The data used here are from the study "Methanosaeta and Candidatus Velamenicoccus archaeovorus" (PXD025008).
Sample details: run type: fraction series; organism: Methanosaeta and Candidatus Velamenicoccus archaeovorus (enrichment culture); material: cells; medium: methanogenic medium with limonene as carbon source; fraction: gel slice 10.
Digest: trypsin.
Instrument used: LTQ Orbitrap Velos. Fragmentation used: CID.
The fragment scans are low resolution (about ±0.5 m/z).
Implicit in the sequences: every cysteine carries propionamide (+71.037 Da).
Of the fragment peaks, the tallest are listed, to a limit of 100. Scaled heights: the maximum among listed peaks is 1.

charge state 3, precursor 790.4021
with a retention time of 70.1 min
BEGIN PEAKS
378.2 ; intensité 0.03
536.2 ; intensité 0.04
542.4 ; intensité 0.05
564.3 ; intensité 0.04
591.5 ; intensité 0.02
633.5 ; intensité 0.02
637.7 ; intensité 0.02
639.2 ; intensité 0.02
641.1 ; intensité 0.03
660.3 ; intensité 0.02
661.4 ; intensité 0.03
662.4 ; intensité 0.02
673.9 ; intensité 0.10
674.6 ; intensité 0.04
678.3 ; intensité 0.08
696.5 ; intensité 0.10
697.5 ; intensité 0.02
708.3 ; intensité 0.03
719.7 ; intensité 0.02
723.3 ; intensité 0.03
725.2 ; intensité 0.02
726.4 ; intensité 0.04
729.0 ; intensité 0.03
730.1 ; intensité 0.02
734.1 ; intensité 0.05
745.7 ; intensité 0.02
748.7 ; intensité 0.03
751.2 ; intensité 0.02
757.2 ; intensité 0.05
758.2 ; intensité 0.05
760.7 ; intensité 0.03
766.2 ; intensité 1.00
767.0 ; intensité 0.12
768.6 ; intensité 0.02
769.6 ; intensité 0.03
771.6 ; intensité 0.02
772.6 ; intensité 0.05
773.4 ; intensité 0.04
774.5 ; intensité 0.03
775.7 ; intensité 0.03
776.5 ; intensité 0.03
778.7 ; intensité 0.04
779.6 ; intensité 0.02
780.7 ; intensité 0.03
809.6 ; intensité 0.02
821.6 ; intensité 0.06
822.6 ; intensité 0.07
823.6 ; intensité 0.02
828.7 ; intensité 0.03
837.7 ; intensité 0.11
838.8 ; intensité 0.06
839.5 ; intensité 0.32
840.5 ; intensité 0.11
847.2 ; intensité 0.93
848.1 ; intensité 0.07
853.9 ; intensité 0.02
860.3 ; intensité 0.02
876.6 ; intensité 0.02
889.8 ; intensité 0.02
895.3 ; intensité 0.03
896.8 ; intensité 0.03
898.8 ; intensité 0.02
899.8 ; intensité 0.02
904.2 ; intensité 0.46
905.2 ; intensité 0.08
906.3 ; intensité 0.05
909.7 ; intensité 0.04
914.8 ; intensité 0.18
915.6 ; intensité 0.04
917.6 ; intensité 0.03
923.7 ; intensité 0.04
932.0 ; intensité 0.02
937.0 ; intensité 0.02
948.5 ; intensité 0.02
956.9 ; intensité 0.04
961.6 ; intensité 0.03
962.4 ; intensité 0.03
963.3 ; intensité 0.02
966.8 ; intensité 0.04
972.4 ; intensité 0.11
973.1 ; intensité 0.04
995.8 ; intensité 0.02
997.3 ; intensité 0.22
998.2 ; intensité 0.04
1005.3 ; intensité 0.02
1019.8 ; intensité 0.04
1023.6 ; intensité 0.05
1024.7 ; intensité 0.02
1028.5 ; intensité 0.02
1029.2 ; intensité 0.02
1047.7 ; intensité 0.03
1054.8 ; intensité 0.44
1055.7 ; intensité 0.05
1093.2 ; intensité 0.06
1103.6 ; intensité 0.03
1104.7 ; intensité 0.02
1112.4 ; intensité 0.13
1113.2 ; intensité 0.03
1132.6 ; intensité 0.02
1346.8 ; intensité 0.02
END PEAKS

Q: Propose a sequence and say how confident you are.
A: AIEIDPSLPSPYYNLGSIYEK [near certain, 99%]

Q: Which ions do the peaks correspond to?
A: y13(2+) 766.2, b8 839.5, y16(2+) 914.8, b20(2+) 1112.4, b8 isotope 840.5, b15(2+) 837.7, y17(2+) 972.4, y6 696.5, y11(2+) 673.9, y6-H2O 678.3, b5 542.4, b10 1023.6, b7 726.4, y8 923.7, y6 isotope 697.5, y11 1346.8, y7 809.6, b10 isotope 1024.7

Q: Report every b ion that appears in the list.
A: b5, b7, b8, b10, b15 and b20.